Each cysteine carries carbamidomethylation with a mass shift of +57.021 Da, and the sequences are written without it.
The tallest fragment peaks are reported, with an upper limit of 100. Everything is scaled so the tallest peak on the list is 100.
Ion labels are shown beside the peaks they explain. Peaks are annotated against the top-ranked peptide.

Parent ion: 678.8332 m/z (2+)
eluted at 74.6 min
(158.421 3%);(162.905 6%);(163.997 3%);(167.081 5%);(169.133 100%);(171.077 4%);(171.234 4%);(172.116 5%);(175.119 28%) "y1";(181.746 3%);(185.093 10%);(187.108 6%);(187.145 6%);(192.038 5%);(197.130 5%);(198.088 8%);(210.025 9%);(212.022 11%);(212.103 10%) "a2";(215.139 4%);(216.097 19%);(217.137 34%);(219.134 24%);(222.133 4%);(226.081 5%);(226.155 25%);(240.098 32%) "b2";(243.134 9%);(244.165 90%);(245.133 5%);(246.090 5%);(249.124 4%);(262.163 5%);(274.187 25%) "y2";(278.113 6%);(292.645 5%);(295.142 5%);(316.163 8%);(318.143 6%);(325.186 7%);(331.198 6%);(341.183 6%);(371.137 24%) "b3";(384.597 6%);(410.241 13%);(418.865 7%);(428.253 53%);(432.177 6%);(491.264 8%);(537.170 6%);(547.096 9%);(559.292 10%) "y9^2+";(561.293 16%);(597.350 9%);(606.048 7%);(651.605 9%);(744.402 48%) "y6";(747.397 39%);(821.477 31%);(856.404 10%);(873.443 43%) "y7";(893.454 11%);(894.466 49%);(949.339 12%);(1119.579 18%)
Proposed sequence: (pyro)-QQMLENQVEVR
How sure: 99%
Modified residues: cyclisation to pyroglutamate on the N-terminus
Theoretical neutral mass: 1355.6503 Da
Intensity explained: 22%
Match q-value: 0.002
Neutral mass: 1355.652 Da
Order taken from the database: Q1-Q2, N6-E9

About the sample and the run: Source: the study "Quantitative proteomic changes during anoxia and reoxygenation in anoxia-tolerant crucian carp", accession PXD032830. Sample conditions: organism: Carassius carassius. Protease: trypsin. Instrument of acquisition: Q Exactive.